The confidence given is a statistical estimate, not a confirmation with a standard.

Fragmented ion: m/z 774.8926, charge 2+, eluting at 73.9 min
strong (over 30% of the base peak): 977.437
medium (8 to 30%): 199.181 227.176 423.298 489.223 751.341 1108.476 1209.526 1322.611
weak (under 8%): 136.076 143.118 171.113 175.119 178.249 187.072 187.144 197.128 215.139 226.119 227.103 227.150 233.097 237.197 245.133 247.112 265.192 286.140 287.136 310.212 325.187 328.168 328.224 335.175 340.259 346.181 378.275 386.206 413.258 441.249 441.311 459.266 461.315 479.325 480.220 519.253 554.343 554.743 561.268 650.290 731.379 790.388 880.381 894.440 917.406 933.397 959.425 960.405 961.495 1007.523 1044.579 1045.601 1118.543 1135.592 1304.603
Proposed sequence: LILTMPETMSQER (99%)
PTMs: none
Theoretical neutral mass: 1547.7688 Da
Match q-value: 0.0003
Order not fixed by the main ion series: S10-E12
Marked peaks: 175.119 -> y1, 187.144 -> internal-LT-CO, 197.128 -> internal-LT-H2O, 199.181 -> a2, 215.139 -> internal-LT, 227.103 -> internal-PE, 227.176 -> b2, 233.097 -> internal-TM, 287.136 -> y2-NH3, 310.212 -> internal-ILT-H2O, 328.168 -> internal-LTM-H2O, 328.224 -> internal-ILT, 340.259 -> b3, 346.181 -> internal-LTM, 423.298 -> b4-H2O, 441.311 -> b4, 459.266 -> internal-ILTM, 480.220 -> y8-H2O++, 489.223 -> y8++, 519.253 -> y4, 554.343 -> b5-H2O, 554.743 -> y9++, 650.290 -> y5, 751.341 -> y6, 880.381 -> y7, 959.425 -> y8-H2O, 960.405 -> y8-NH3, 977.437 -> y8, 1108.476 -> y9, 1209.526 -> y10, 1304.603 -> y11-H2O, 1322.611 -> y11

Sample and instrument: The sample is from Moorella thermoacetica ATCC 39073. Digestion was done with trypsin. How were the spectra acquired? On Orbitrap Fusion Lumos, using HCD.